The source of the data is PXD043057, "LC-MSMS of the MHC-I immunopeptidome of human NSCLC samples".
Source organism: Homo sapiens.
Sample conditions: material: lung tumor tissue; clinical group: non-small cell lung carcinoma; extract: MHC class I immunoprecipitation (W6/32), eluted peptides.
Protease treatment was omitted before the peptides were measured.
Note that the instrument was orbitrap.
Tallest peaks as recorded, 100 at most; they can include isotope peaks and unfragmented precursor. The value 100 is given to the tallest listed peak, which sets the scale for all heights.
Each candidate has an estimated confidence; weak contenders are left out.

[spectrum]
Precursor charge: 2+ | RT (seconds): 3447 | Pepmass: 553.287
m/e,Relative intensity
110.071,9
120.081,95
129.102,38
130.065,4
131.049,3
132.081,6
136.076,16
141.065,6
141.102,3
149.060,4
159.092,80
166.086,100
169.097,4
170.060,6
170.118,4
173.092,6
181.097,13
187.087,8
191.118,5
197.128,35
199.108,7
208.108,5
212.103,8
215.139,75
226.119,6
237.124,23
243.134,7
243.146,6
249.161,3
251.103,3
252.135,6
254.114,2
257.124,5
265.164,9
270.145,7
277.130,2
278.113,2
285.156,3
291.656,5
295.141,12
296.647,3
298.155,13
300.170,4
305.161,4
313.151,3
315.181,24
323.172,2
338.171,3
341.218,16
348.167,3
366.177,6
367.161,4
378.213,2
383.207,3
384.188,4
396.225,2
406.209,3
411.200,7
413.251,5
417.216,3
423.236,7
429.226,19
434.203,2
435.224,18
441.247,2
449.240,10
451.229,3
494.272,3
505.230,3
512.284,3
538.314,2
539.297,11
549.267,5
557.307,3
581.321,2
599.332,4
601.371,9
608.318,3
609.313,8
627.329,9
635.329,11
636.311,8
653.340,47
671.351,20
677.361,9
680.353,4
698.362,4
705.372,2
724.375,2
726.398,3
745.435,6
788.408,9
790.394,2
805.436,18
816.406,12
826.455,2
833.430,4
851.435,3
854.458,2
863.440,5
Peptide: ELWKNPTAF
Estimated probability: 99%
Close rivals: none in contention
PTMs: none
Theoretical neutral mass: 1104.5604 Da
Organism: Homo sapiens
Precursor neutral mass: 1104.559 Da
Residues the ladder does not order: E1-L2
Ion assignments: 120.081: immonium F, 159.092: immonium W, 166.086: y1, 173.092: internal TA, 181.097: internal PT-H2O, 199.108: internal PT, 212.103: internal NP, 215.139: a2, 237.124: y2, 243.134: b2, 243.146: internal KN, 252.135: internal PTA-H2O, 270.145: internal PTA, 295.141: internal NPT-H2O, 300.170: internal LW, 313.151: internal NPT, 315.181: internal WK, 338.171: y3, 384.188: internal NPTA, 411.200: b3-H2O, 417.216: y4-H2O, 429.226: internal WKN, 435.224: y4, 441.247: internal KNPT, 539.297: b4-H2O, 549.267: y5, 557.307: b4, 653.340: b5-H2O, 671.351: b5, 677.361: y6, 851.435: b7-H2O, 863.440: y7